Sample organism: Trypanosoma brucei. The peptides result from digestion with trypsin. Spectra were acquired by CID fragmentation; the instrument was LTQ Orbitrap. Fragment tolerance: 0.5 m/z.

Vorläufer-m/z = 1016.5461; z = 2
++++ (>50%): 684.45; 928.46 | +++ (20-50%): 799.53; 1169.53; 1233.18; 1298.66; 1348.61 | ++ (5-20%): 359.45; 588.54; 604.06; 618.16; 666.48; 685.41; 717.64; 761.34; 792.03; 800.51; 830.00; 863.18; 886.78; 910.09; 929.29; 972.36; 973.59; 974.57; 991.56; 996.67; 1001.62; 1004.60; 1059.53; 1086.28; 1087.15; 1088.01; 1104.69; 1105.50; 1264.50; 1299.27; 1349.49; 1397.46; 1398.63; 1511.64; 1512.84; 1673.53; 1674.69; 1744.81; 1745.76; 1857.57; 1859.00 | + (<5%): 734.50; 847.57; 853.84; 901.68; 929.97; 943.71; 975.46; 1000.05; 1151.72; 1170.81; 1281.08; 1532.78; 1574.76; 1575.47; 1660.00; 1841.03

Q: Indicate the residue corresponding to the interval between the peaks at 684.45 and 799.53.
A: Subtraction gives 115.08, which matches the residue mass of aspartate (D) (115.03).

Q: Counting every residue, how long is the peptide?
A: Number of residues: 17.

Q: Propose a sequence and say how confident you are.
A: FLIFNVEQLEDPEVALR
Confidence in the match: firm

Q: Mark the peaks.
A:
618.16 → b5-NH3
666.48 → y6-H2O
684.45 → y6
685.41 → y6 isotope
734.50 → b6
799.53 → y7
800.51 → y7 isotope
830.00 → y14 2+
863.18 → b7
928.46 → y8
929.29 → y8 isotope
973.59 → b8-H2O
974.57 → b8-NH3
975.46 → b8-NH3 isotope
991.56 → b8
1104.69 → b9
1151.72 → y10-H2O
1169.53 → y10
1298.66 → y11
1348.61 → b11
1349.49 → b11 isotope
1511.64 → y13
1574.76 → b13
1673.53 → b14
1674.69 → b14 isotope
1744.81 → b15
1745.76 → b15 isotope
1841.03 → b16-NH3

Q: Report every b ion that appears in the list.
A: b6, b7, b8, b9, b11, b13, b14 and b15.

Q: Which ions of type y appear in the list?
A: y6, y7, y8, y10, y11, y13 and y14.

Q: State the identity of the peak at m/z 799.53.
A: The ion y7 gives the peak at m/z 799.53; it corresponds to the last 7 residues (DPEVALR), charge 1+.